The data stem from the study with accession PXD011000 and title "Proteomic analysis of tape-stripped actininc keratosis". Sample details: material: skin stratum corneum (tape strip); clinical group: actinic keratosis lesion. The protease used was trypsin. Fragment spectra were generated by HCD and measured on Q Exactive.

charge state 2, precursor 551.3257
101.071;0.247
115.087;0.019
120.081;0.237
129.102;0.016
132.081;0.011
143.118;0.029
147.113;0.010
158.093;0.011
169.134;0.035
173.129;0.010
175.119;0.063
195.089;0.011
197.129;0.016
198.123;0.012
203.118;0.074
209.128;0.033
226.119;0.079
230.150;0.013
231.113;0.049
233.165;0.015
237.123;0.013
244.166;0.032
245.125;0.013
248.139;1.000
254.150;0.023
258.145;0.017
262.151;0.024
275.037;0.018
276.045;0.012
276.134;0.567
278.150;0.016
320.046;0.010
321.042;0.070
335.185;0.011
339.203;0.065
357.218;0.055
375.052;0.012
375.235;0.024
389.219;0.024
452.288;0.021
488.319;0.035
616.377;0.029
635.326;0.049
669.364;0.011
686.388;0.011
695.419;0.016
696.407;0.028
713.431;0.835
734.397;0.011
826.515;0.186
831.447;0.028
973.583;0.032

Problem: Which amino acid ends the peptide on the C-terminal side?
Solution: Arginine (R).

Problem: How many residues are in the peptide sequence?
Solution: 9 amino acid residues.

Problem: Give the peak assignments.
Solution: 175.119 = y1 +R, 262.151 = y2 +S, 375.235 = y3 +L, 488.319 = y4 +L, 616.377 = y5 +Q, 713.431 = y6 +P, 357.218 = y6 2+, 826.515 = y7 +I, 973.583 = y8 +F, 276.134 = b2 +(cam)-AF, 389.219 = b3 +I, 158.093 = y1-NH3, 245.125 = y2-NH3, 695.419 = y6-H2O, 696.407 = y6-NH3, 101.071 = a1, 248.139 = a2, 198.123 = internal PQ-CO, 226.119 = internal PQ, 339.203 = internal IPQ, 452.288 = internal IPQL, 120.081 = immonium F

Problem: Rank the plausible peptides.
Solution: (cam)-AFIPQLLSR - 0.85

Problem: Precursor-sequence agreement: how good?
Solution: Theoretical m/z 551.3244; mass error +2.4 ppm.

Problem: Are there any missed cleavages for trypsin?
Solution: Zero missed sites.

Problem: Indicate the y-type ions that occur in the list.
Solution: y1, y2, y3, y4, y5, y6, y7 and y8.